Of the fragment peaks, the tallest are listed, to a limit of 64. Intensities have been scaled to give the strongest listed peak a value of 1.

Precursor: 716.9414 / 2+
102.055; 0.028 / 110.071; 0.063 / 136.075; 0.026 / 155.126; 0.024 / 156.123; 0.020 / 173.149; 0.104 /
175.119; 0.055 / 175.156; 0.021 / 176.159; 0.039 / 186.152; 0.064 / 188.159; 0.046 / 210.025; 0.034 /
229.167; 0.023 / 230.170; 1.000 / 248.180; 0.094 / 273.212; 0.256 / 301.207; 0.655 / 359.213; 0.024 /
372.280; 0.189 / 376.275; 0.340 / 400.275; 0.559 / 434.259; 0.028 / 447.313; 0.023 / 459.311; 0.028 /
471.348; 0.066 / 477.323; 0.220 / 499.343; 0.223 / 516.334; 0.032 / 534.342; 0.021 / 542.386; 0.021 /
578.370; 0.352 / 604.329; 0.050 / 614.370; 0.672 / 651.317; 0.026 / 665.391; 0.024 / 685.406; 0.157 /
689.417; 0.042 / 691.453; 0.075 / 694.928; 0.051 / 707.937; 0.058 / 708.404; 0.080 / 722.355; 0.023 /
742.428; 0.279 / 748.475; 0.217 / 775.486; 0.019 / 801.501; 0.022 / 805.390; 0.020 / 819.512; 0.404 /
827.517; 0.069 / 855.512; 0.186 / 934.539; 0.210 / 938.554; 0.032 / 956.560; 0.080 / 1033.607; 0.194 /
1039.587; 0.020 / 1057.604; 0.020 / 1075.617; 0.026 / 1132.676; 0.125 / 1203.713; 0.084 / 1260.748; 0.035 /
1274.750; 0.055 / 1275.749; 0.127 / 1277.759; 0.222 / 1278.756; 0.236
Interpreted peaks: y1 +K[TMT6plex] at 376.275, y2 +T at 477.323, y3 +T at 578.370, y4 +I at 691.453, y5 +G at 748.475, y6 +A at 819.512, y7 +D at 934.539, y8 +V at 1033.607, y9 +V at 1132.676, b1 +[TMT6plex]-A at 301.207, b2 +V at 400.275, b3 +V at 499.343, b4 +D at 614.370, b5 +A at 685.406, b6 +G at 742.428, b7 +I at 855.512, b8 +T at 956.560, b9 +T at 1057.604, y2-18 at 459.311, y6-18 at 801.501, b8-18 at 938.554, b9-18 at 1039.587, a1 at 273.212, a2 at 372.280, a3 at 471.348, a7 at 827.517, parent-18^2 at 707.937, cleaved tag at 230.170
Best hit: [TMT6plex]-AVVDAGITTK[TMT6plex]
How sure: confident, 99%
Could also be: -
Intensity explained: 78%
Source protein: Protein PALS2 (Pals2, Q9JLB0)
Location: 483-492
Measured neutral mass: 1431.868 Da

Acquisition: This sample is of Mus musculus origin. The sample: material: primary lung fibroblasts; tmt channels: control, hypoosmotic, hyperosmotic, low temperature, high temperature (duplicates) mixed in one run. Digestion enzyme: trypsin. These are HCD spectra acquired on Q Exactive.